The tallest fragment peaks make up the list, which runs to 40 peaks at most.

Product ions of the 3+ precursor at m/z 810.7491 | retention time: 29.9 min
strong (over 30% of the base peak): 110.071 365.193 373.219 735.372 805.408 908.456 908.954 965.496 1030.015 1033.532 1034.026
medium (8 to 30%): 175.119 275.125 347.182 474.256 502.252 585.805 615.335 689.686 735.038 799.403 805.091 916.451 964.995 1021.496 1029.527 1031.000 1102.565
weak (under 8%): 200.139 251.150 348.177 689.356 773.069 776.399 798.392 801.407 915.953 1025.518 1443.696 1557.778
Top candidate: NLHHISQTLTDLFHREDPTR
Assignment confidence: fairly confident
Modifications: none | Elemental formula: C105H164N34O33 | Intensity explained: 57% | Bond coverage: 7 of 19 | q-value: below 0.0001 | Protein match: Glycoside hydrolase family 2 sugar binding (Amuc_0290, B2UMS6) | Position in protein: 581-600 | Observed mass: 2429.225 Da | Stretches of unproven order: N1-L2, S6-D11, L12-D17, P18-T19
Ions assigned:
373.219  y3
965.496  y16^2+ isotope
908.954  y15^2+ isotope
365.193  b3
110.071  imm(H)
1033.532  y17^2+
908.456  y15^2+
964.995  y16^2+
585.805  y9^2+
502.252  b4
347.182  b3-H2O
735.038  y18^3+
615.335  b5
175.119  y1
275.125  int. HH
474.256  a4
200.139  a2
689.356  y17^3+
251.150  int. LH

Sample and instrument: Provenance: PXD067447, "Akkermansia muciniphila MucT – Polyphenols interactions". Taxonomy: Akkermansia muciniphila ATCC BAA-835. Sample conditions: strain: MucT (ATCC BAA-835); material: cells; medium: basal medium; treatment: vehicle control; time: 12 h. Digest: trypsin. The peptide ions were fragmented by HCD; the mass spectrometer was Orbitrap Exploris 480.